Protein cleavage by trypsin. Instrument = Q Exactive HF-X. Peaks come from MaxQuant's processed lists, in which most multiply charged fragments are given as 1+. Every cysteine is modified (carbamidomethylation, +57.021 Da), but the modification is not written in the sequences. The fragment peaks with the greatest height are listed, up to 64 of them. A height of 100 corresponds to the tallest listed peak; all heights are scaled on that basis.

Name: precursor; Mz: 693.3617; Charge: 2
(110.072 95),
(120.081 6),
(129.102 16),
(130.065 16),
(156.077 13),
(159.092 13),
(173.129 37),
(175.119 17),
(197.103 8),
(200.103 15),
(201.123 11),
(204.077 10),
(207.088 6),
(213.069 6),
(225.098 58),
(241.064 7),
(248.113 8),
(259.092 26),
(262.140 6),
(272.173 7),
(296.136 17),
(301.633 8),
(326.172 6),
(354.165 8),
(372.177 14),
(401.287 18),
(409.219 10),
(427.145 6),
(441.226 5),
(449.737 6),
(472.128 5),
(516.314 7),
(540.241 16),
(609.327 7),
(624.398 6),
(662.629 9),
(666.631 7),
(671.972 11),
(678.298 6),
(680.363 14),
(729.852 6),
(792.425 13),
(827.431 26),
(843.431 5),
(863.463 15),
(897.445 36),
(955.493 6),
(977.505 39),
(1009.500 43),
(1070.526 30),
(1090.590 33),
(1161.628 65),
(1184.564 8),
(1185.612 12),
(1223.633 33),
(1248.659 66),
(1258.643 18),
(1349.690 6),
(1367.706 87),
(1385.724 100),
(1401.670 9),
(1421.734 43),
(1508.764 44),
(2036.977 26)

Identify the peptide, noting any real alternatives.
HSALNAFEDLIR [99%]

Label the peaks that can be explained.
[(110.072, "immonium H"), (120.081, "immonium F"), (175.119, "y1+"), (197.103, "a2+"), (207.088, "b2-H2O+"), (225.098, "b2+"), (296.136, "b3+"), (401.287, "y3+"), (409.219, "b4+"), (516.314, "y4+"), (792.425, "y6+"), (863.463, "y7+"), (977.505, "y8+"), (1090.590, "y9+"), (1161.628, "y10+"), (1248.659, "y11+"), (1385.724, "parent+")]

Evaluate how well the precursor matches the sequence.
The calculated value is m/z 693.3622, and the resulting error is -0.8 ppm.

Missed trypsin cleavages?
It has none.

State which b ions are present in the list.
b2, b3 and b4.